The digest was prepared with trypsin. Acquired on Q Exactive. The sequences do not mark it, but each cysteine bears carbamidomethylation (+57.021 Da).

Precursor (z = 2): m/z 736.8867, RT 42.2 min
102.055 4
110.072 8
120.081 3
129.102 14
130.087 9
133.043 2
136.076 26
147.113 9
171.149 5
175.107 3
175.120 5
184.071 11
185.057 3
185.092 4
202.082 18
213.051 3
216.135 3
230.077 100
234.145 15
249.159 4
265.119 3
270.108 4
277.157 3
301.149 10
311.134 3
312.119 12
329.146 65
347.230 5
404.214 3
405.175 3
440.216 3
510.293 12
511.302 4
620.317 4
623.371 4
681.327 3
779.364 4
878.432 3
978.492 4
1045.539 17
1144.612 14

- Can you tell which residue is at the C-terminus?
  Lysine, i.e. K.

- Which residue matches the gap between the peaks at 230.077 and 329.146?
  The gap equals 99.069 and corresponds to valine (V), which has a residue mass of 99.068.

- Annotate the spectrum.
  y1 at 147.113 | y2 at 234.145 | y3 at 347.230 | y4 at 510.293 | y5 at 623.371 | b2 at 230.077 | b3 at 329.146 | y1-H2O at 129.102 | y1-NH3 at 130.087 | y2-H2O at 216.135 | b2-NH3 at 213.051 | b3-H2O at 311.134 | b3-NH3 at 312.119 | a2 at 202.082 | a3 at 301.149 | YL-CO internal at 249.159 | TY internal at 265.119 | YL internal at 277.157 | YLY internal at 440.216 | immonium Y at 136.076

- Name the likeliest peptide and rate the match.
  NDVVGTTYLYLSK (99%)

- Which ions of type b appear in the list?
  b2 and b3.

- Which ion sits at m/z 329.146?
  You are looking at b3 at m/z 329.146, which corresponds to the first 3 residues (NDV), charge 1+.

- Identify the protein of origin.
  Myoferlin (Myof, Q69ZN7), residues 451 to 463.